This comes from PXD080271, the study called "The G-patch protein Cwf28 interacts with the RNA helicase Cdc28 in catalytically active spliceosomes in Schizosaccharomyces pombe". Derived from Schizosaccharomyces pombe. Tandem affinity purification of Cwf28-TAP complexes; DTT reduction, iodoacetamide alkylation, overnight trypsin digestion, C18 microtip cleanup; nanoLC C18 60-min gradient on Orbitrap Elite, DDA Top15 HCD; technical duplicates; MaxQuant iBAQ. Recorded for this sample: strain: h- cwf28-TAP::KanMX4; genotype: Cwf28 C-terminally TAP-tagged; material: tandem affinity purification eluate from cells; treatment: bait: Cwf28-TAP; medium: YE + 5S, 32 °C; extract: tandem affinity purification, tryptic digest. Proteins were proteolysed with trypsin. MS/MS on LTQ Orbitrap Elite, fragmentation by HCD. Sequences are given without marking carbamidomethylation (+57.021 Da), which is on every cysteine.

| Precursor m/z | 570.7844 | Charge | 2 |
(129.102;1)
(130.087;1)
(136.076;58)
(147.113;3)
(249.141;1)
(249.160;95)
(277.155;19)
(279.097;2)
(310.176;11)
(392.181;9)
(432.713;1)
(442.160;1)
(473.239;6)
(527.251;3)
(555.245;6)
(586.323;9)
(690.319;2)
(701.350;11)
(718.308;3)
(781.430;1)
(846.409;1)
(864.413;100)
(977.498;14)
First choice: YIYDLYYK
P(correct): 99%
Other candidates: -
Formula: C58H77N9O15; Theoretical neutral mass: 1139.5539 Da; Mass error: +0.3 ppm; Backbone bonds with an ion: 7 of 7; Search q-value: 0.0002; From protein: Pre-mRNA-splicing factor cwf14 (cwf14, O74772); Neutral mass: 1139.554 Da; Stretches of unproven order: none
Fragment matches:
(129.102;1) = y1-H2O
(130.087;1) = y1-NH3
(136.076;58) = Y immonium
(147.113;3) = y1
(249.141;1) = n/a
(249.160;95) = a2
(277.155;19) = b2
(279.097;2) = int(YD)
(310.176;11) = y2
(392.181;9) = int(IYD)
(432.713;1) = y6²⁺
(442.160;1) = n/a
(473.239;6) = y3
(527.251;3) = a4
(555.245;6) = b4
(586.323;9) = y4
(690.319;2) = n/a
(701.350;11) = y5
(718.308;3) = n/a
(781.430;1) = n/a
(846.409;1) = y6-H2O
(864.413;100) = y6
(977.498;14) = y7